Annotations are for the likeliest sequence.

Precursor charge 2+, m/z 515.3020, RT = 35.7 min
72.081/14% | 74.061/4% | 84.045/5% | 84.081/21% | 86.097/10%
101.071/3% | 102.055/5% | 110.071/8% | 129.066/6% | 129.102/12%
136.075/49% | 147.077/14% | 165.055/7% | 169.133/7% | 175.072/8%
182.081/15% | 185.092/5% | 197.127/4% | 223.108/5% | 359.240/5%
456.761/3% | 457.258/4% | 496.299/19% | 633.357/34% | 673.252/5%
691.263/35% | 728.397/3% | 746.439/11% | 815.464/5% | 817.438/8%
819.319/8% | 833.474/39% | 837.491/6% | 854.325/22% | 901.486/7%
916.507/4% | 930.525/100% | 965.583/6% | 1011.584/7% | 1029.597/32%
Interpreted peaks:
359.240 y3
496.299 y4
633.357 y5
746.439 y6
833.474 y7
930.525 y8
197.127 b2
815.464 y7-H2O
456.761 y8-H2O^2+
169.133 a2
1029.597 precursor
185.092 internal-PS
728.397 internal-PSLHHR
72.081 imm(V)
86.097 imm(L/I)
110.071 imm(H)
Ranked matches:
1. VPSLHHRAL - secure, 99%
Chemical formula: C46H76N16O11 | Calculated monoisotopic mass: 1028.5879 Da | Error: +1.5 ppm | Species: Homo sapiens

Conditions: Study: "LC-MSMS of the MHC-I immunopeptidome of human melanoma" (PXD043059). The sample is from Homo sapiens. Digestion protocol: none (no protease). The experiment used orbitrap as its mass spectrometer.